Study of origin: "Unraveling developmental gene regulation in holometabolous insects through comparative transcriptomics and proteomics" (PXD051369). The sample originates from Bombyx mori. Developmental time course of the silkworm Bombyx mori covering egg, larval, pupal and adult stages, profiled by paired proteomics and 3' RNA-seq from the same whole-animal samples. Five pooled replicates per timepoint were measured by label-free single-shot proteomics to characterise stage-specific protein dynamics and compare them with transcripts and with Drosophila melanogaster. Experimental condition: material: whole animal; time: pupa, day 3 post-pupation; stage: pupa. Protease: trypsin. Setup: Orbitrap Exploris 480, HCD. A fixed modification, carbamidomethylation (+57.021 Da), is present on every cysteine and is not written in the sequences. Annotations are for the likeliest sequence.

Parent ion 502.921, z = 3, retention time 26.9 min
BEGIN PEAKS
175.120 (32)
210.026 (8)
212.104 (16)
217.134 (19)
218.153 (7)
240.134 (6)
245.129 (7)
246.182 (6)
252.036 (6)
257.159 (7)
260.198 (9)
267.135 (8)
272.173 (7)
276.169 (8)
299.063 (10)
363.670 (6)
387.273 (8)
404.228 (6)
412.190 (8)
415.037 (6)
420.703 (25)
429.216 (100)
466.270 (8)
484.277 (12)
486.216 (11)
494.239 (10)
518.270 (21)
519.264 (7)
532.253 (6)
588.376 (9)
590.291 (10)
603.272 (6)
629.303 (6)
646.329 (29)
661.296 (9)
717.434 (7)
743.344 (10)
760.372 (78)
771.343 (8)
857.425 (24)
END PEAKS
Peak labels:
y2 260.198
b4 532.253
y5 588.376
b5 661.296
Putative peptide: VREM(+15.99)EEEAEKLK
Posterior probability: 0.90
Mods: oxidation on M4 | Chemical formula: C62H107N17O24S | Calculated mass: 1505.7396 Da | Explained intensity: 6% | Bonds covered: 4 of 11 | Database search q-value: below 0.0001 | Order taken from the database: V1-M4, A8-K10, L11-K12